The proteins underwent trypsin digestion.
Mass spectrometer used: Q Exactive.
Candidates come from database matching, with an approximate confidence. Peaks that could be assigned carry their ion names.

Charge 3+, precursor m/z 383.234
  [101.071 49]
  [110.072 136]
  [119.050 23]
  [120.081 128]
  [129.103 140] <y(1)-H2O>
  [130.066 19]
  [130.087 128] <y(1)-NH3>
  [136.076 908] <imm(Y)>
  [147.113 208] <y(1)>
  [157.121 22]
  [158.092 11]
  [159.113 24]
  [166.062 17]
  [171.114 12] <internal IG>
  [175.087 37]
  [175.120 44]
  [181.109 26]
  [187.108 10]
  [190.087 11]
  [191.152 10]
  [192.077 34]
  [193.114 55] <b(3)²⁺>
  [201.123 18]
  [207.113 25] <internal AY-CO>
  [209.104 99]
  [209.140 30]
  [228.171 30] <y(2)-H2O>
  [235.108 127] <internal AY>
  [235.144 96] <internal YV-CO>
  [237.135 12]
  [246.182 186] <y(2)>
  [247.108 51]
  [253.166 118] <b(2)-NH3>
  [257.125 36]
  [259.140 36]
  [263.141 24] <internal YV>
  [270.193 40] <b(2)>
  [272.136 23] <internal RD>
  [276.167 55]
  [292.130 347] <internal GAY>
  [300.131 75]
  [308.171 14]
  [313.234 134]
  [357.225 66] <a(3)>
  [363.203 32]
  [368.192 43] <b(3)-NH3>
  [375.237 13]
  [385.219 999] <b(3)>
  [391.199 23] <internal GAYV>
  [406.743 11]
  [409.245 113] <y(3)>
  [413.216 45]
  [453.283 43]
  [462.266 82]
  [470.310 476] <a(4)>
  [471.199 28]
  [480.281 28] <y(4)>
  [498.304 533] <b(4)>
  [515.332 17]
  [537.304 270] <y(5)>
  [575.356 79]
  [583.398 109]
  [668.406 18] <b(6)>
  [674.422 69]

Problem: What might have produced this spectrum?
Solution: IRDLIGAYVK
Probability: 99%
Another precursor seems to contribute: DFAHVISVTR, 3+, precursor 382.21. Ions: 175.120 is y(1); 276.167 is y(2); 375.237 is y(3); 462.266 is y(4); 471.199 is b(4); 575.356 is y(5); 674.422 is y(6)